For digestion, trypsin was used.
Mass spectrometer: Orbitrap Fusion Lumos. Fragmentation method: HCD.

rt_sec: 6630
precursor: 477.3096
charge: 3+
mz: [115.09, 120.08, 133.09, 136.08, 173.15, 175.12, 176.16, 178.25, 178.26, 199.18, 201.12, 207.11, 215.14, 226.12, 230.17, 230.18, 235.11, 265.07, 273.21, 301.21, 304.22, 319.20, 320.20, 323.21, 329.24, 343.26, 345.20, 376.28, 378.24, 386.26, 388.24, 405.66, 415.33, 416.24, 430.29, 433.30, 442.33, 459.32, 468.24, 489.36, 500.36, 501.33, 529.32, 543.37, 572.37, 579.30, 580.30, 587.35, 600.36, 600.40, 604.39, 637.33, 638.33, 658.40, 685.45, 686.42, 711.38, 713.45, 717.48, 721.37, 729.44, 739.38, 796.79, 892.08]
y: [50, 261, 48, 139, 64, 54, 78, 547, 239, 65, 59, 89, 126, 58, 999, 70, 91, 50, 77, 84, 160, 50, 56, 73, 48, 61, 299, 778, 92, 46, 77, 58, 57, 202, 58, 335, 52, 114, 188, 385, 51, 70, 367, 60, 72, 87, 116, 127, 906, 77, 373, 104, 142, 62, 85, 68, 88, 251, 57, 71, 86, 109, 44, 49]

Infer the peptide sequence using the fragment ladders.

With a charge of 3+, the precursor at m/z 477.3096 amounts to 1428.907 Da as a neutral molecule.

The y ladder begins at 19.018 (water plus a proton) and is read from the C-terminus:
y1 376.28: +357.26 = K(+229.16)
y2 489.36: +113.08 = L/I
y3 604.39: +115.03 = D
y4 717.48: +113.09 = L/I
Gap from the last y ion to MH+: 712.43 = residues not identified by this step

b series, N-terminal end first, starting from the mass of a proton (1.007):
b1 345.20: +344.19 = D with the terminal +229.16
b2 416.24: +71.04 = A
b3 529.32: +113.08 = L/I
b4 600.36: +71.04 = A
b5 713.45: +113.09 = L/I

matched_peptide = (tmt)-DALALIDLK(tmt); calculated_mass = 1428.896 Da. These steps cannot tell L from I.

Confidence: confident, 99%
Interpreted peaks: y1 at 376.28, y2 at 489.36, y3 at 604.39, y4 at 717.48, b1 at 345.20, b2 at 416.24, b3 at 529.32, b4 at 600.36, b5 at 713.45, a2 at 388.24, a3 at 501.33, a4 at 572.37, a5 at 685.45, cleaved tag at 230.17